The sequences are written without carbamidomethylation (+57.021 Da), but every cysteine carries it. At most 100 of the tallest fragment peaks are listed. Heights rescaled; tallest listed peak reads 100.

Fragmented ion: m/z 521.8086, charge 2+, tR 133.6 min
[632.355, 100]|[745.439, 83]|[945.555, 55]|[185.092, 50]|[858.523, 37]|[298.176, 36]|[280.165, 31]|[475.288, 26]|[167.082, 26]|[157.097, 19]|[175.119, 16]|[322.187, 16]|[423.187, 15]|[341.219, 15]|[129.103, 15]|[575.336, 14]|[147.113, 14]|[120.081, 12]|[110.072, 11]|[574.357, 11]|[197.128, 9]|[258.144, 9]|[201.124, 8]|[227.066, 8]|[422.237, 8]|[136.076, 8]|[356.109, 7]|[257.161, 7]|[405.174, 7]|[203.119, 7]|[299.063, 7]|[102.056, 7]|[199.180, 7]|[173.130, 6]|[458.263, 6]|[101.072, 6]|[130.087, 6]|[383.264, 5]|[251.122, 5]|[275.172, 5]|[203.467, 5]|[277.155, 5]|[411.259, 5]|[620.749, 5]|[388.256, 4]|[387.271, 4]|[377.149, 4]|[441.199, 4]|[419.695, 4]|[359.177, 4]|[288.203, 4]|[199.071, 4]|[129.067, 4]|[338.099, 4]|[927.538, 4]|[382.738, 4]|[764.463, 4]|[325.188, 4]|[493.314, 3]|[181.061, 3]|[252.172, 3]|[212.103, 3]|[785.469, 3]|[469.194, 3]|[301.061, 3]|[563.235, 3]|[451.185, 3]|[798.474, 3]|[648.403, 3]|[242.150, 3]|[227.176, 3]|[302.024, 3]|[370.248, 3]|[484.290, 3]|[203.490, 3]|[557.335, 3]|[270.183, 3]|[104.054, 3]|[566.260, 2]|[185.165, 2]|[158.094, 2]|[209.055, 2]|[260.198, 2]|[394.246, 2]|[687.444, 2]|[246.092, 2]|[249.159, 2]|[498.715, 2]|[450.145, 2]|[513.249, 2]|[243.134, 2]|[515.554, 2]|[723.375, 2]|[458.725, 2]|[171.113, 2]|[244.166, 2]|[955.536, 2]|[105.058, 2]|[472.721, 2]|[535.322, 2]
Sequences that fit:
1. PSILGGMIVR (confidence 99%)
Formula: C46H83N13O12S | Calculated mass: 1041.6005 Da | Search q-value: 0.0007 | Protein match: ATP synthase peripheral stalk subunit OSCP, mitochondrial (ATP5PO, P48047) | Location: 179-188 | Organism: Homo sapiens | Measured neutral mass: 1041.603 Da | Peptide ends: one end was not made by the enzyme
Identified fragments:
imm. M	104.054
a2	157.097
y1-NH3	158.094
b2-H2O	167.082
LG internal	171.113
SI-CO internal	173.130
y1	175.119
b2	185.092
IL-CO internal	199.180
SI internal	201.124
IL internal	227.176
GGM internal	246.092
y2-NH3	257.161
a3	270.183
b3-H2O	280.165
b3	298.176
ILGG internal	341.219
LGGM internal	359.177
y3-NH3	370.248
a4	383.264
y3	387.271
b4	411.259
y5	575.336
y6	632.355
y7	745.439
y8	858.523
y9-H2O	927.538
y9	945.555

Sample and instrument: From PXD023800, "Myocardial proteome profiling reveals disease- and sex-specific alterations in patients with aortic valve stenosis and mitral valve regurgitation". Sampled organism(s): Homo sapiens. Experimental condition: run type: pooled QC; method: Q Exactive HF-X, label-free data-dependent acquisition, unfractionated. Proteolytic enzyme: trypsin. The peptide ions were fragmented by HCD.